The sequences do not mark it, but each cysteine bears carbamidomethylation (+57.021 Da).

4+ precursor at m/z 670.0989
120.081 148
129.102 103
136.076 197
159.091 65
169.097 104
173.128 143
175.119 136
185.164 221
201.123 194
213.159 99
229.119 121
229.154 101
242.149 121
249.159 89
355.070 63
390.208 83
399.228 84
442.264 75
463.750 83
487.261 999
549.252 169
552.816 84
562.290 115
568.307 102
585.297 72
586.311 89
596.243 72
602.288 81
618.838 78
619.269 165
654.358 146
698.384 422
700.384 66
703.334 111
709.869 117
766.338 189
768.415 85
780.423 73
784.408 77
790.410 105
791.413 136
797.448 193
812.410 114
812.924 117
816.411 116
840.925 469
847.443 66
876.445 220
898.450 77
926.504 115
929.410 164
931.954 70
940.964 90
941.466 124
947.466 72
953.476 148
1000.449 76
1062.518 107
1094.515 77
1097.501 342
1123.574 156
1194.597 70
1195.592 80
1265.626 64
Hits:
#1 SSNKPAIVEAGGMQALGLHLTDPSQR [almost certain, 99%]
Modifications: none
Calculated mass: 2676.3653 Da
Precursor mass error: +0.4 ppm
Cleavages seen: 16 of 25
Stretches of unproven order: S1-A6, G12-Q14, G17-L18, S24-Q25
Annotation:
  169.097 internal PA
  175.119 y1
  185.164 internal IV-CO
  201.123 internal VE-CO
  213.159 internal IV
  229.119 internal VE
  242.149 internal ALG
  390.208 y3
  399.228 b8++
  463.750 b9++
  487.261 y4
  562.290 y10++
  585.297 b6
  602.288 y5
  618.838 y11++
  654.358 y12++
  698.384 b7
  703.334 y6
  709.869 y13-NH3++
  780.423 b8-NH3
  797.448 b8
  812.410 y15++
  816.411 y7
  840.925 y16++
  876.445 y17++
  931.954 y18-H2O++
  940.964 y18++
  941.466 y18++ 13C
  953.476 y8
  1123.574 y10

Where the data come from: The origin of the sample is Homo sapiens. How were the ions fragmented? By HCD.